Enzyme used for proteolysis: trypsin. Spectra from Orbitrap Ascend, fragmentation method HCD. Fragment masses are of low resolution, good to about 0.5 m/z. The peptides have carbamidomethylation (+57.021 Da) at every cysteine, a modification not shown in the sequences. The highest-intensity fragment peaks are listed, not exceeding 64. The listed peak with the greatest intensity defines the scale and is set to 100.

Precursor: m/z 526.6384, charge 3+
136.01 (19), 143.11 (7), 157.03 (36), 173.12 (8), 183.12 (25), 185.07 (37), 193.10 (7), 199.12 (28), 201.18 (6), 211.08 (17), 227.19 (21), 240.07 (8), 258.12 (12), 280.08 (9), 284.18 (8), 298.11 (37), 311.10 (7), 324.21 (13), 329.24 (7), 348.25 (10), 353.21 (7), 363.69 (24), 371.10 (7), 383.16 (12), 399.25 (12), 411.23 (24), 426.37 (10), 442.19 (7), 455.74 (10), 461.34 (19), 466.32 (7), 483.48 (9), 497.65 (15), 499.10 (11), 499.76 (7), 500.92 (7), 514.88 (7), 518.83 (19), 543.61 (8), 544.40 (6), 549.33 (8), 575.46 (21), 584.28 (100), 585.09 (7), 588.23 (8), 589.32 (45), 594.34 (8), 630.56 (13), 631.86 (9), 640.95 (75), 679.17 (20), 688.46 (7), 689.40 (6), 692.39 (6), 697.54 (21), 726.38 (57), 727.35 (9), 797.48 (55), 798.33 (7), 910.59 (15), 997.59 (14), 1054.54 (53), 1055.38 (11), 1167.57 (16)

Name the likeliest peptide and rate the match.
SPILLGSLAHQIYR(+10) (near certain, 99%)

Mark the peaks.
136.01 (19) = imm Y, 143.11 (7) = n/a, 157.03 (36) = a2+, 173.12 (8) = n/a, 183.12 (25) = n/a, 185.07 (37) = y1+ or b2+, 193.10 (7) = n/a, 199.12 (28) = n/a, 201.18 (6) = n/a, 211.08 (17) = n/a, 227.19 (21) = n/a, 240.07 (8) = n/a, 258.12 (12) = n/a, 280.08 (9) = b3-H2O+, 284.18 (8) = n/a, 298.11 (37) = b3+, 311.10 (7) = n/a, 324.21 (13) = n/a, 329.24 (7) = n/a, 348.25 (10) = y2+, 353.21 (7) = n/a, 363.69 (24) = y5++, 371.10 (7) = n/a, 383.16 (12) = n/a, 399.25 (12) = y6++, 411.23 (24) = b4+, 426.37 (10) = n/a, 442.19 (7) = n/a, 455.74 (10) = y7++, 461.34 (19) = y3+, 466.32 (7) = n/a, 483.48 (9) = n/a, 497.65 (15) = y13+++, 499.10 (11) = y8++, 499.76 (7) = n/a, 500.92 (7) = n/a, 514.88 (7) = n/a, 518.83 (19) = y9-H2O++, 543.61 (8) = n/a, 544.40 (6) = n/a, 549.33 (8) = n/a, 575.46 (21) = y10-H2O++, 584.28 (100) = y10++, 585.09 (7) = n/a, 588.23 (8) = n/a, 589.32 (45) = y4+, 594.34 (8) = n/a, 630.56 (13) = n/a, 631.86 (9) = y11-H2O++, 640.95 (75) = y11++, 679.17 (20) = n/a, 688.46 (7) = n/a, 689.40 (6) = n/a, 692.39 (6) = n/a, 697.54 (21) = y12++ or b13++, 726.38 (57) = y5+, 727.35 (9) = y5+ isotope, 797.48 (55) = y6+, 798.33 (7) = y6+ isotope, 910.59 (15) = y7+, 997.59 (14) = y8+, 1054.54 (53) = y9+, 1055.38 (11) = y9+ isotope, 1167.57 (16) = y10+

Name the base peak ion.
What appears at m/z 584.28 is y10++, namely the last 10 residues (LGSLAHQIYR), charge 2+.